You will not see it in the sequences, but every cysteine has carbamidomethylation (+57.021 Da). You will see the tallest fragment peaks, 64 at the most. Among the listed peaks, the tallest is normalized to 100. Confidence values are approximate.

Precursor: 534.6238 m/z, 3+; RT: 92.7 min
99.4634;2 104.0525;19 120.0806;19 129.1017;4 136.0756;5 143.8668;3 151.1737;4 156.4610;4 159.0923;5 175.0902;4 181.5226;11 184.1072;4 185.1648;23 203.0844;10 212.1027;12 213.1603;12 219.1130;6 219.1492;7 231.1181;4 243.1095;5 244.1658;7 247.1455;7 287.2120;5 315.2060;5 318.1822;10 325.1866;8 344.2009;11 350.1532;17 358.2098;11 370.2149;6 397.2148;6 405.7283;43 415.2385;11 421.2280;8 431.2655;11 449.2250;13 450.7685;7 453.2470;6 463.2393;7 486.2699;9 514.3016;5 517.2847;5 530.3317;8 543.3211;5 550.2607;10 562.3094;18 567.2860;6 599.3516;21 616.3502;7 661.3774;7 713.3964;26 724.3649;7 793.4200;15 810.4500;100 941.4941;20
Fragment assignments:
y2	244.1658
y3	358.2098
y4	486.2699
y5	599.3516
y6	713.3964
y7	810.4500
y7++	405.7283
y8	941.4941
b2	213.1603
b3	344.2009
b4	415.2385
b5	562.3094
b6	661.3774
y1-H2O	129.1017
y7-NH3	793.4200
y7-NH3++	397.2148
a2	185.1648
internal MA-CO	175.0902
internal PN-CO	184.1072
internal MA	203.0844
internal PN	212.1027
internal AF	219.1130
internal FV-CO	219.1492
internal VM	231.1181
internal QN	243.1095
internal FV	247.1455
internal AFV	318.1822
internal PNL	325.1866
internal MAF	350.1532
internal VMAF	449.2250
internal PNLQ	453.2470
internal PNLQN	567.2860
M immonium	104.0525
F immonium	120.0806
Hits:
1. LVMAFVMPNLQNPK: 99%
Chemical formula: C73H120N18O18S2
Calculated mass: 1600.8469 Da
Explained intensity: 80%
Protein match: Rhoptry neck protein 2 (RON2, B6KV60)
Protein positions: 1155-1168
Neutral mass: 1600.850 Da
Order not fixed by the main ion series: L1-V2, P13-K14

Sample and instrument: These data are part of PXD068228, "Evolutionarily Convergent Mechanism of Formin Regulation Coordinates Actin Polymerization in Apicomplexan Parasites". Organism: Toxoplasma gondii ME49. Protease: trypsin. The instrument used was Orbitrap Eclipse.